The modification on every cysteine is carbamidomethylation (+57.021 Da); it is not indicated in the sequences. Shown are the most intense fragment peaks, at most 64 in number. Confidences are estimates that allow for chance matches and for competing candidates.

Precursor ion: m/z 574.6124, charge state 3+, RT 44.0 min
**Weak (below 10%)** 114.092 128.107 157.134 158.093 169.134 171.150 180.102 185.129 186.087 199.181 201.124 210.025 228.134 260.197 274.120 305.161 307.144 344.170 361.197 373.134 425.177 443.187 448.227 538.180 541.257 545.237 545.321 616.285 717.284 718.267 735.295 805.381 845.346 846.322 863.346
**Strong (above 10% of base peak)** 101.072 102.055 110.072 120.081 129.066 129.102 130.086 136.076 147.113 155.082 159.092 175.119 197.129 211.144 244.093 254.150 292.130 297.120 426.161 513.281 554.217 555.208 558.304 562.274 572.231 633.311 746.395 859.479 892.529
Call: QANEEYQILANSWR
Confidence: 99%
Lower-ranked matches: none found
Modified residues: none; Precursor mass error: -0.9 ppm; Share of listed intensity explained: 65%; Backbone bonds with an ion: 10 of 13; Protein match: Dolichyl-diphosphooligosaccharide--protein glycosyltransferase subunit TUSC3 (TUSC3, Q13454); Location: 104-117; Observed mass: 1720.815 Da; Residues the ladder does not order: Q1-E4
What each peak is: {"a1": 101.07, "E immonium": 102.06, "Y immonium": 136.08, "internal LA-CO": 157.13, "y1-NH3": 158.09, "W immonium": 159.09, "y1": 175.12, "internal LA": 185.13, "internal AN": 186.09, "internal NE": 244.09, "internal SW": 274.12, "internal YQ": 292.13, "b3-NH3": 297.12, "y2-NH3": 344.17, "y2": 361.20, "internal NEE": 373.13, "b4-H2O": 425.18, "b4-NH3": 426.16, "b4": 443.19, "y3": 448.23, "b5-H2O": 554.22, "b5-NH3": 555.21, "y4": 562.27, "b5": 572.23, "y5-NH3": 616.29, "y5": 633.31, "b6-H2O": 717.28, "b6-NH3": 718.27, "b6": 735.30, "y6": 746.40, "b7-H2O": 845.35, "b7-NH3": 846.32, "y7": 859.48, "b7": 863.35}

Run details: Species sampled: Homo sapiens. Sample details: material: ejaculated spermatozoa. Proteins were subjected to digestion with trypsin. The peptide ions were fragmented by HCD.